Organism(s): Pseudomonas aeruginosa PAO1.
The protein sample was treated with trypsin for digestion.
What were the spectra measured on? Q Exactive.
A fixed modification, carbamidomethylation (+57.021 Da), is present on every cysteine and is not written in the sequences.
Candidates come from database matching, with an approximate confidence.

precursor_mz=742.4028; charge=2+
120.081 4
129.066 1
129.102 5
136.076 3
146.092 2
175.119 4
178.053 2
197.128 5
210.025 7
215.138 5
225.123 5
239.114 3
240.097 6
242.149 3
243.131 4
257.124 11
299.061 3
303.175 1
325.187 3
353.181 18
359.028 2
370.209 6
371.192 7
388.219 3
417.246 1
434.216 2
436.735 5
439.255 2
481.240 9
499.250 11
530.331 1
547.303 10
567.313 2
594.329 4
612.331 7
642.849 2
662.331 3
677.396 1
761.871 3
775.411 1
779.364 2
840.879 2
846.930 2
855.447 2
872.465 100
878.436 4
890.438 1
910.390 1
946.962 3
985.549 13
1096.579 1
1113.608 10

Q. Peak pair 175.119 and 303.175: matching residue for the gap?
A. Subtraction gives 128.056, which matches the residue mass of glutamine (Q) (128.059).

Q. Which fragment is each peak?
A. {"y1": 175.119, "y2": 303.175, "y3": 434.216, "y4": 547.303, "y5": 662.331, "y6": 775.411, "y7": 872.465, "y7 2+": 436.735, "y8": 985.549, "y9": 1113.608, "b2": 243.131, "b3": 371.192, "b4": 499.250, "b5": 612.331, "y7-NH3": 855.447, "y9-NH3": 1096.579, "b2-H2O": 225.123, "b3-H2O": 353.181, "b4-H2O": 481.240, "b5-H2O": 594.329, "a2": 215.138, "internal LQ": 242.149, "internal QQ": 257.124, "internal LQQ": 370.209, "internal IPLD": 439.255}

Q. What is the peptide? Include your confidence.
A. ELQQIPLDLMQR
Probability correct: 0.99

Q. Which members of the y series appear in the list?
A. y1, y2, y3, y4, y5, y6, y7, y8 and y9.

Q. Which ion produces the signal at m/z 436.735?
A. Peak at m/z 436.735, assigned y7 2+: the last 7 residues (PLDLMQR), charge 2+.

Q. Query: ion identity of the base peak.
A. m/z 872.465: y7, the last 7 residues (PLDLMQR), charge 1+.

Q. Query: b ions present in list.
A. b2, b3, b4 and b5.